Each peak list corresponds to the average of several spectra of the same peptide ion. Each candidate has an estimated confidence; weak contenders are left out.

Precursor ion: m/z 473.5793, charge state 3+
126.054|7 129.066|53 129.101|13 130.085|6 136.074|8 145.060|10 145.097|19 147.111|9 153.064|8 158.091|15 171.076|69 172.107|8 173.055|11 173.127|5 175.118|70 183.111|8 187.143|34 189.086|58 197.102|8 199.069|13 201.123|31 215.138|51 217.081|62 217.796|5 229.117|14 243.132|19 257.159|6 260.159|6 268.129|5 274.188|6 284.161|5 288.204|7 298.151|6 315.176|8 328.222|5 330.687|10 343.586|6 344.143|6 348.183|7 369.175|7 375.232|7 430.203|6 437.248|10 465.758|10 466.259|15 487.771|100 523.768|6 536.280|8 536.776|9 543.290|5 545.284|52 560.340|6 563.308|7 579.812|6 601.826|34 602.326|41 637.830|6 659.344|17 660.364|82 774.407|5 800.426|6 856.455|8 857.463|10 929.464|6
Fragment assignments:
175.118: y1 +R
274.188: y2 +V
375.232: y3 +T
563.308: y5 +ST
660.364: y6 +P
330.687: y6^2
437.248: y8^2 +GR
487.771: y9^2 +T
545.284: y10^2 +D
601.826: y11^2 +L
659.344: y12^2 +D
217.081: b2 +TD
158.091: y1-NH3
257.159: y2-NH3
856.455: y8-NH3
536.280: y10-H2O^2
536.776: y10-NH3^2
199.069: b2-H2O
189.086: a2
173.127: internal TV-CO
183.111: internal TV-H2O
201.123: internal TV
229.117: internal DL
315.176: internal TGR
344.143: internal DLD
430.203: internal DTGR
602.326: y11^2+i
Leading candidate: TDLDTGRPSTTVR
Conf.: confident
Other candidates: nothing close
Chemical formula: C57H99N19O23; Calculated mass: 1417.7161 Da; Bond coverage: 10 of 12; Order not shown by the fragments: G6-R7, S9-T10

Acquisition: The sample originates from Homo sapiens. Tandem mass spectra were obtained by HCD.